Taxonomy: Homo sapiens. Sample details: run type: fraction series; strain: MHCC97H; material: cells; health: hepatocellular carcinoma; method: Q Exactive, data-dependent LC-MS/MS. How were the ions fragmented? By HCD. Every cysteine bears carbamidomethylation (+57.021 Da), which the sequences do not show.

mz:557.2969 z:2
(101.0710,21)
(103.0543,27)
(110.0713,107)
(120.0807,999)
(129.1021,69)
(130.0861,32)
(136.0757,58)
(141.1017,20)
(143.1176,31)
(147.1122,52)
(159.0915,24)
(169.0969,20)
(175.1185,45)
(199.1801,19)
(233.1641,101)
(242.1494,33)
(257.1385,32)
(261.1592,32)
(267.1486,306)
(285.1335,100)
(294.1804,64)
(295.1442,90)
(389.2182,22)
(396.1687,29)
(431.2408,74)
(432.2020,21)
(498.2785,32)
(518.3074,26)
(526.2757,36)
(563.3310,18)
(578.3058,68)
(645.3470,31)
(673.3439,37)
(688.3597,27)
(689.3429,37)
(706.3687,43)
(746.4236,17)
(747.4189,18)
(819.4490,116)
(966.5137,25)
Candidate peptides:
#1 FFLQFHFK - 99%
Chemical formula: C59H76N12O10
Monoisotopic mass: 1112.5807 Da
Intensity explained: 84%
Bonds covered: 7 of 7
Species: Homo sapiens
Measured neutral mass: 1112.579 Da
Order not fixed by the main ion series: none
Interpreted peaks: 101.07 [Imm-Q], 110.07 [Imm-H], 120.08 [Imm-F], 129.10 [y1-H2O], 130.09 [y1-NH3], 147.11 [y1], 233.16 [int. FL-CO], 242.15 [int. LQ], 257.14 [int. FH-CO], 261.16 [int. FL], 267.15 [a2], 285.13 [int. FH], 294.18 [y2], 295.14 [b2], 389.22 [int. FLQ], 431.24 [y3], 432.20 [int. FHF], 526.28 [int. LQFH], 578.31 [y4], 689.34 [y5-NH3], 706.37 [y5], 819.45 [y6], 966.51 [y7]